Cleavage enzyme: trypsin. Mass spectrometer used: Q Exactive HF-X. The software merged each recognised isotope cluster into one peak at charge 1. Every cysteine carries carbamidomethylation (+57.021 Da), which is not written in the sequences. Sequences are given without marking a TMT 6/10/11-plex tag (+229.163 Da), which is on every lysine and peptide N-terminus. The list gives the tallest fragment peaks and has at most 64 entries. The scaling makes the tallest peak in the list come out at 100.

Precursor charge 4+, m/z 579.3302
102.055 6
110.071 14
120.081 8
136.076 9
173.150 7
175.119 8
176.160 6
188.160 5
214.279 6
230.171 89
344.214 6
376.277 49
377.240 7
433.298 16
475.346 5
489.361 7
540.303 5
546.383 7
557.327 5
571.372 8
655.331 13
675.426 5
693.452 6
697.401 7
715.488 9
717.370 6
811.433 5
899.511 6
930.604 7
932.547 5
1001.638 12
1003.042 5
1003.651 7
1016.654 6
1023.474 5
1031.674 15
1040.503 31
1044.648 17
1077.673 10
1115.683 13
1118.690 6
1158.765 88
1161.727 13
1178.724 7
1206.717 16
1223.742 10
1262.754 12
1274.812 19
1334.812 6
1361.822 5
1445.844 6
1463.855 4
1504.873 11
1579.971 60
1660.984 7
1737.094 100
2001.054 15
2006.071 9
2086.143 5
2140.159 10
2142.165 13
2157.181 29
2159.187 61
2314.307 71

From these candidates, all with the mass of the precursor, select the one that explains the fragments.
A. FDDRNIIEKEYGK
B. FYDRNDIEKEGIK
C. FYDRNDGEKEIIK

Which one? B, FYDRNDIEKEGIK. Matching the b and y ions to the spectrum gives 3 for A, 11 for B and 8 for C.

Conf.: 99%
Fragment assignments: 102.055 [Imm-E] | 120.081 [Imm-F] | 136.076 [Imm-Y] | 230.171 [intact tag] | 376.277 [y1] | 377.240 [b1] | 489.361 [y2] | 540.303 [b2] | 546.383 [y3] | 655.331 [b3] | 675.426 [y4] | 811.433 [b4] | 1023.474 [b6-NH3] | 1040.503 [b6] | 1161.727 [y6] | 1274.812 [y7] | 2314.307 [precursor]